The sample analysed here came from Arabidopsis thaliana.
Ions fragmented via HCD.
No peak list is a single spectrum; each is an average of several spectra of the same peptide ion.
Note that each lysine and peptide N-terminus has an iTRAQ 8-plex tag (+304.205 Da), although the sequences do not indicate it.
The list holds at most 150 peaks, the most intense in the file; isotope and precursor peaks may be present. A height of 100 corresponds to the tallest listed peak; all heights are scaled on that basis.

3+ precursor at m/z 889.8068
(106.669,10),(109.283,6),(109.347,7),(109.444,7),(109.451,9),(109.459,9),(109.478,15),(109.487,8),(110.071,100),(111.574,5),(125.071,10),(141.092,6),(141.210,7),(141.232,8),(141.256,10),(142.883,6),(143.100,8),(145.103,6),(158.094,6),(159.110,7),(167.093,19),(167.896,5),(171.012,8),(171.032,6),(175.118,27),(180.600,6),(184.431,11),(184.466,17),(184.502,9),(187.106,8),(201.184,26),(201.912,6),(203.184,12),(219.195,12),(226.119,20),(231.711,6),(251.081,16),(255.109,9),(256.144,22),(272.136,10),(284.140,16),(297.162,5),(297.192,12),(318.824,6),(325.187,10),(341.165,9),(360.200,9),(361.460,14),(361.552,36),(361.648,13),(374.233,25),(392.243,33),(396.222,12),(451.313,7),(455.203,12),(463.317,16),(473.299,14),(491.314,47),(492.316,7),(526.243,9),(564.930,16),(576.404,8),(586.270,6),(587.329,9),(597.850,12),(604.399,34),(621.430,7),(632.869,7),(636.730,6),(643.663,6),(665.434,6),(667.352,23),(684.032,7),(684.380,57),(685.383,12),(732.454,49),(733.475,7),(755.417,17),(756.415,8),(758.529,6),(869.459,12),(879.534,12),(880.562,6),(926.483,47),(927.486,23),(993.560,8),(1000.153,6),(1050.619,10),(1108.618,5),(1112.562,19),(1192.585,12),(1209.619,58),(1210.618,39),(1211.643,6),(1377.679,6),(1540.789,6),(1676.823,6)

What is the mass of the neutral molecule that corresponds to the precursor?
2666.399 Da, obtained as 3 × (m/z − 1.00728).

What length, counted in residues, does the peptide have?
Residue count: 24.

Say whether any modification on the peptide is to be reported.
No, there is none to report.

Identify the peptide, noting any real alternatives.
SVLQFGGGTLGHPWGNAPGAVANR
ID confidence: very strong, 99%

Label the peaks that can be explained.
110.07 is imm(H); 158.09 is y1-NH3; 175.12 is y1; 180.60 is y3++; 226.12 is internal-APG; 256.14 is internal-PW-CO; 272.14 is y2-NH3; 284.14 is internal-PW; 325.19 is internal-PGAV; 341.17 is internal-PWG; 360.20 is y3; 392.24 is b1; 396.22 is internal-PGAVA; 455.20 is internal-PWGN; 463.32 is a2; 473.30 is b2-H2O; 491.31 is b2; 492.32 is b2 M+1; 526.24 is internal-PWGNA; 576.40 is a3; 587.33 is y6; 604.40 is b3; 667.35 is y7-NH3; 684.38 is y7; 685.38 is y7 M+1; 732.45 is b4; 755.42 is y8; 756.42 is y8 M+1; 869.46 is y9; 879.53 is b5; 926.48 is y10; 927.49 is y10 M+1; 993.56 is b7; 1112.56 is y11; 1192.59 is y12-NH3; 1209.62 is y12; 1210.62 is y12 M+1

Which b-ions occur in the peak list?
b1, b2, b3, b4, b5 and b7.

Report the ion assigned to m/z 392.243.
That peak, m/z 392.243, is b1: the first residue (S), charge 1+.